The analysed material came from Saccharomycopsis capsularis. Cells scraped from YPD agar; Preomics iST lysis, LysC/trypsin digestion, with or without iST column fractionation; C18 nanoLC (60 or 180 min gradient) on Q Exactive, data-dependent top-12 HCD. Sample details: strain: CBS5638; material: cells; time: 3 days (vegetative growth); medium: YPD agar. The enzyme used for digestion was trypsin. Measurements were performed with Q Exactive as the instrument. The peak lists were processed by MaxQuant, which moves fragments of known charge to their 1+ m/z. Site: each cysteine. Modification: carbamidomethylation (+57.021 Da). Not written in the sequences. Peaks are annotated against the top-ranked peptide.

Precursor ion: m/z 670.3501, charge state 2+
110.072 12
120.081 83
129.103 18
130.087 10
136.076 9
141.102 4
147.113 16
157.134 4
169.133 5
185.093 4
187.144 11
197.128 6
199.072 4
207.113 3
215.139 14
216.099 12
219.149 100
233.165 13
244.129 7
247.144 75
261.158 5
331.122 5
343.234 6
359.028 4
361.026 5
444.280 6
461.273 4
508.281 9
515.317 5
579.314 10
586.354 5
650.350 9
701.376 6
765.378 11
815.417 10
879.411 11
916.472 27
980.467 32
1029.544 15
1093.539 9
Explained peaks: y1 = 147.113 | y4 = 508.281 | y5 = 579.314 | y6 = 650.350 | y7 = 765.378 | y8 = 879.411 | y9 = 980.467 | y10 = 1093.539 | b2 = 247.144 | b4 = 461.273 | y1-H2O = 129.103 | y1-NH3 = 130.087 | y3-CH4SO = 343.234 | y4-CH4SO = 444.280 | y5-CH4SO = 515.317 | y6-CH4SO = 586.354 | y7-CH4SO = 701.376 | y8-CH4SO = 815.417 | y9-CH4SO = 916.472 | a2 = 219.149 | int(IT-CO) = 187.144 | int(IT-H2O) = 197.128 | int(IT) = 215.139 | int(TN) = 216.099 | int(FI-CO) = 233.165 | int(AAT) = 244.129 | int(FI) = 261.158 | int(TND) = 331.122 | immonium F = 120.081
Match: VFITNDAATM(+15.99)LK, 99%
Modifications: oxidation on M10
Theoretical neutral mass: 1338.6853 Da
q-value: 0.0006
From protein: CCT-theta (DASC09_011280, A0AAV5QGB9)
Location: 62-73
Neutral mass: 1338.686 Da